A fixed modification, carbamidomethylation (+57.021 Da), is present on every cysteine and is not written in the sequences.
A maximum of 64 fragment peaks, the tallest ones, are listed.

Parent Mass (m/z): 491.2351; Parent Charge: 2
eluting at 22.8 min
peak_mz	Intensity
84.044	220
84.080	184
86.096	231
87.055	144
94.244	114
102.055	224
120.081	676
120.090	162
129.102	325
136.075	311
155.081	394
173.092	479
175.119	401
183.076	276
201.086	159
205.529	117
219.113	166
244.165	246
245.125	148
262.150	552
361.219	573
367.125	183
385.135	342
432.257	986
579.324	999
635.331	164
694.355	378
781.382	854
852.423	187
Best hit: EASDFAVSR
Conf.: 0.99
PTMs: none
Formula: C41H64N12O16
Calculated mass: 980.4563 Da
Mass error: -0.7 ppm
Backbone bonds with an ion: 8 of 8
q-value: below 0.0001
Protein: Phosphodiesterase (TGME49_280410, A0A125YZR8)
Residues: 718-726
Protein's organism: Toxoplasma gondii
Observed mass: 980.456 Da
Residues the ladder does not order: none
Matched peaks: y1 = 175.119 | y2 = 262.150 | y3 = 361.219 | y4 = 432.257 | y5 = 579.324 | y6 = 694.355 | y7 = 781.382 | y8 = 852.423 | b2 = 201.086 | y2-NH3 = 245.125 | b2-H2O = 183.076 | b4-H2O = 385.135 | a1 = 102.055 | a2 = 173.092 | FA internal = 219.113 | immonium E-H2O = 84.044 | immonium F = 120.081

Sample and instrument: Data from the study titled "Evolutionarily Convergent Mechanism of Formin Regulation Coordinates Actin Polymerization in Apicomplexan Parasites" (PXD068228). The sample originates from Toxoplasma gondii ME49. Recorded for this sample: strain: ME49; extract: in-gel tryptic digest. The sample was digested using trypsin. Which instrument? Orbitrap Eclipse.